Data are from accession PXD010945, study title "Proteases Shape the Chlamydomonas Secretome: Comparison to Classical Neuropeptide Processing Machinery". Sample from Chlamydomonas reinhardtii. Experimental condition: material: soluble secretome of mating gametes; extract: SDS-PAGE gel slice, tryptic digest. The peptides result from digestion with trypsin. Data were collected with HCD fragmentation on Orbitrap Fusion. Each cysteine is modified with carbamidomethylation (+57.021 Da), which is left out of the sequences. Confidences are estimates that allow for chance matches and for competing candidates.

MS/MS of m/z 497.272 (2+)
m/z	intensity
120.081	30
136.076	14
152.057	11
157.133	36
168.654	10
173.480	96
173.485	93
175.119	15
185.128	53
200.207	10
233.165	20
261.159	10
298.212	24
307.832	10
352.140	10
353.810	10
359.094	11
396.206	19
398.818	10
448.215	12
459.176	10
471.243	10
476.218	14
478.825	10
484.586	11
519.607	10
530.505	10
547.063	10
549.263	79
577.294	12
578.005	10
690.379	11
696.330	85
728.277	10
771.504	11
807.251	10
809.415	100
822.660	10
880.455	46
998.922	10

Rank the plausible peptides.
  IALFTESGR [99%]

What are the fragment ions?
y1 at 175.119 | y4 at 448.215 | y5 at 549.263 | y6 at 696.330 | y7 at 809.415 | y8 at 880.455 | b2 at 185.128 | b3 at 298.212 | y7-H2O^2 at 396.206 | a2 at 157.133 | LF-CO internal at 233.165 | LF internal at 261.159 | immonium F at 120.081

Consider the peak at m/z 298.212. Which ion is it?
m/z: 298.212 | Ion: b3 | Description: the first 3 residues (IAL), charge 1+

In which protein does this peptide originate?
RanBD1 domain-containing protein (CHLRE_01g049550v5, A0A2K3E7Z1), residues 498 to 506.